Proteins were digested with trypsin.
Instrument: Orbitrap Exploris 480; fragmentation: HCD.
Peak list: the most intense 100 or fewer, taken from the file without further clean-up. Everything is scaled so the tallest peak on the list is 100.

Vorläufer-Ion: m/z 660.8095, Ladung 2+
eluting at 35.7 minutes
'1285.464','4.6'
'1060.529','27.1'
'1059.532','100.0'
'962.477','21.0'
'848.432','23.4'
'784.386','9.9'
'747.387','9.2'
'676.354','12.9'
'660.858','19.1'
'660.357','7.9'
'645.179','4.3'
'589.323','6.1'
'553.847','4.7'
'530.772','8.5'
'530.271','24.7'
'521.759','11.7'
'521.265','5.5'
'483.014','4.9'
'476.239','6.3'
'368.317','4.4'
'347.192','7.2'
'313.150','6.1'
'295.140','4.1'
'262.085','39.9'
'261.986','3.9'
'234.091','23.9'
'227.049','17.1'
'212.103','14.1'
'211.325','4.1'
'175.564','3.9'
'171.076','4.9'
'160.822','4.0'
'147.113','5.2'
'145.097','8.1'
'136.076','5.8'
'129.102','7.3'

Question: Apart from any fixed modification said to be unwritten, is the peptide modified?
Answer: Yes, this peptide has carbamidomethylation on C2.

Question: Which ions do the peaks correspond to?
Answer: y1 at 147.11 | y3 at 347.19 | y4 at 476.24 | y5 at 589.32 | y6 at 676.35 | y7 at 747.39 | y8 at 848.43 | y9 at 962.48 | y10 at 1059.53 | y10++ at 530.27 | b2 at 262.09 | y1-H2O at 129.10 | y10-H2O++ at 521.27 | y10-NH3++ at 521.76 | a2 at 234.09 | PN internal at 212.10 | PNT-H2O internal at 295.14 | PNT internal at 313.15 | y10++ 13C at 530.77 | y10 13C at 1060.53

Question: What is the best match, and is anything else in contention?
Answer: TC[Carbamidomethyl]PNTASLEAEK
Est. probability: 99%